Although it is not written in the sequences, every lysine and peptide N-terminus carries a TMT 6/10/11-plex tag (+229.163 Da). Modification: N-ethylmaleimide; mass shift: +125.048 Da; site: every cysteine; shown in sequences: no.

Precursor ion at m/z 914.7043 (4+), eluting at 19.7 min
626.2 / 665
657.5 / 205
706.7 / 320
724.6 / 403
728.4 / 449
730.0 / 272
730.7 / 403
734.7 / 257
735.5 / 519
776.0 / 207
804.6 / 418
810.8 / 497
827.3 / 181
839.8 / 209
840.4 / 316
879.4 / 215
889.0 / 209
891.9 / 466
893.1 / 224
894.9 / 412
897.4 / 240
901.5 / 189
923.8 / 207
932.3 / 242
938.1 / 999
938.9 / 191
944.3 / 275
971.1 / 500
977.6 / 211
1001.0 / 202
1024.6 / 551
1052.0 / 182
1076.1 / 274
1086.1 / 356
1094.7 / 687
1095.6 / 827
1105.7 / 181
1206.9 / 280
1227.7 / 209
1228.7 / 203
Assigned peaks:
657.5,y7
728.4,y8
827.3,y9
1227.7,y13
891.9,y19++
839.8,b14++
938.1,b16++
1094.7,b19++
977.6,b17-H2O++
1228.7,y13 M+1
Rank 1: SRPPEQDGSGGDHEPVPSEPGSPTTTVAATAAAPR, 90%
Modified residues: only the fixed ones
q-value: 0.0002
Taxon: Mus musculus
Precursor neutral mass: 3654.788 Da
Residues the ladder does not order: S1-E14, P15-V16, P17-E19, P20-S22, P23-T26, A29-R35

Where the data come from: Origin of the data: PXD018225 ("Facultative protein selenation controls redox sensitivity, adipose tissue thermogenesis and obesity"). Taxonomy: Mus musculus. The enzyme used for digestion was trypsin. Fragmentation was carried out by CID, with LTQ Orbitrap Velos as the instrument. Low-resolution MS/MS; allow 0.5 m/z on fragment masses.